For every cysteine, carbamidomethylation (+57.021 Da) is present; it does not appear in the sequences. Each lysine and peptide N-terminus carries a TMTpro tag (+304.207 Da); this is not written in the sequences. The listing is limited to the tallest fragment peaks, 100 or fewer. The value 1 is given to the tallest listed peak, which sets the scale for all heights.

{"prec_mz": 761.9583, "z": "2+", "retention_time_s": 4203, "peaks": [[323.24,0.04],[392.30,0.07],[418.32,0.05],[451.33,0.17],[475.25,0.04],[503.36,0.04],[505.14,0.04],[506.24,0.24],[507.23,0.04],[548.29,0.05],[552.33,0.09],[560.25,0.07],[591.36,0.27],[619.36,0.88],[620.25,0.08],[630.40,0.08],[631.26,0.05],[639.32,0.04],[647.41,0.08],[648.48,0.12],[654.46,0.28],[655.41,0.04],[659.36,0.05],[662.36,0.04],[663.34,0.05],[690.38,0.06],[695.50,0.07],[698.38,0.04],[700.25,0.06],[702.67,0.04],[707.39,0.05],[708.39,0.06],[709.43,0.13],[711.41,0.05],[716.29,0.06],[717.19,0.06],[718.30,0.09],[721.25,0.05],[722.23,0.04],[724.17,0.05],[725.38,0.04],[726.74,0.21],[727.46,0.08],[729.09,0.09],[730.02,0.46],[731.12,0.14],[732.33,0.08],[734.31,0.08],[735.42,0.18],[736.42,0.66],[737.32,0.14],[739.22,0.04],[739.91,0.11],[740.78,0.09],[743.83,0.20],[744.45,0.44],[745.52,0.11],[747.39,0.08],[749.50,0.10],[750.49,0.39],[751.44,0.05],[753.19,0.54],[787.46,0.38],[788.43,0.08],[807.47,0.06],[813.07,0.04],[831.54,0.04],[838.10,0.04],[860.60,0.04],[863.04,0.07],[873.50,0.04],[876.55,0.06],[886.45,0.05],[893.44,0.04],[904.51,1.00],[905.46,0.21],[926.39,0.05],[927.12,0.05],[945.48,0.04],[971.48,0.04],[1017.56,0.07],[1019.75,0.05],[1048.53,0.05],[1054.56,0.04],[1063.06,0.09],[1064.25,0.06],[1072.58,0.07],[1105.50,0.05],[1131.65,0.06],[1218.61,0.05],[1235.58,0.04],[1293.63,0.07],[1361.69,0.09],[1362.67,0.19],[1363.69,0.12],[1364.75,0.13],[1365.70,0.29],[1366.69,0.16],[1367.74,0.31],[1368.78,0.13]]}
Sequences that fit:
1. SNLPAPSTK: near certain
Error: +0.6 ppm
Explained intensity: 42%
Taxon: Homo sapiens
Matched peaks: 451.33 [y1]; 552.33 [y2]; 639.32 [y3]; 736.42 [y4]; 807.47 [y5]; 904.51 [y6]; 1017.56 [y7]; 1131.65 [y8]; 392.30 [b1]; 506.24 [b2]; 619.36 [b3]; 787.46 [b5]; 971.48 [b7]; 1072.58 [b8]; 886.45 [y6-H2O]; 698.38 [b4-H2O]; 1054.56 [b8-H2O]; 591.36 [a3]; 753.19 [prec-H2O++]; 507.23 [b2 isotope]; 620.25 [b3 isotope]; 737.32 [y4 isotope]; 788.43 [b5 isotope]; 905.46 [y6 isotope]

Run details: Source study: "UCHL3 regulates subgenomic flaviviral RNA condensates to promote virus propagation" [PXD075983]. Species: Homo sapiens. Sample details: strain: HEK293; material: streptavidin pulldown of cell lysate; extract: biotinylated proteins (BASU proximity labelling, streptavidin enrichment); mixed conditions: ZIKV sfRNA-BoxB or control RNA motif, Zika virus or mock infection. Protein digestion was performed with trypsin. Fragmentation by CID; spectra measured on Q Exactive HF. The fragment scans are low resolution (about ±0.5 m/z).